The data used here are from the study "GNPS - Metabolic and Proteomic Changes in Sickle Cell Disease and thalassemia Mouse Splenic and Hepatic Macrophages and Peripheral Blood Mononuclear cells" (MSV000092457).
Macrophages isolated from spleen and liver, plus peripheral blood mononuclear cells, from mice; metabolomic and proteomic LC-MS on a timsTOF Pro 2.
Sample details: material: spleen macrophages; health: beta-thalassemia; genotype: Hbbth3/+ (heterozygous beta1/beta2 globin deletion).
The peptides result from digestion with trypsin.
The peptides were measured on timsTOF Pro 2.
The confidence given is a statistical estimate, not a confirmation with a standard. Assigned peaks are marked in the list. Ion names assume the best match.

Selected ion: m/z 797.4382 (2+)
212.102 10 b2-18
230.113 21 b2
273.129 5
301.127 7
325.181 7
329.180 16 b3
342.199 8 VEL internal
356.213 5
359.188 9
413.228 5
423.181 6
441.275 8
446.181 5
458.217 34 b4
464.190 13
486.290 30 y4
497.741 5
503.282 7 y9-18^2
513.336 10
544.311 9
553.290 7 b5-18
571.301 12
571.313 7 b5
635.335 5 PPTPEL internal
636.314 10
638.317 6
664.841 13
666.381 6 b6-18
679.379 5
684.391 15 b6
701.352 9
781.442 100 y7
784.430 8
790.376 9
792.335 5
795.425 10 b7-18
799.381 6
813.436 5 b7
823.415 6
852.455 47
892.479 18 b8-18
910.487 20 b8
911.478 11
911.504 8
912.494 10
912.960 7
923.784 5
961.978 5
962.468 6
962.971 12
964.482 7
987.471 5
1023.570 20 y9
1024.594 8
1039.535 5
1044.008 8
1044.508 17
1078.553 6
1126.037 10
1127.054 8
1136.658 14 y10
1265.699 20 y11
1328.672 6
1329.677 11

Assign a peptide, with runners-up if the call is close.
1. TQVELLEPPTPELK	99%

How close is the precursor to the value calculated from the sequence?
Computed m/z 797.4403, giving -2.7 ppm error.

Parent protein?
Glycogen [starch] synthase, muscle (Gys1, Q9Z1E4), residues 75 to 88.

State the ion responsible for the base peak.
You are looking at y7 at m/z 781.442, which corresponds to the last 7 residues (PPTPELK), charge 1+.

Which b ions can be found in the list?
b2, b3, b4, b5, b6, b7 and b8.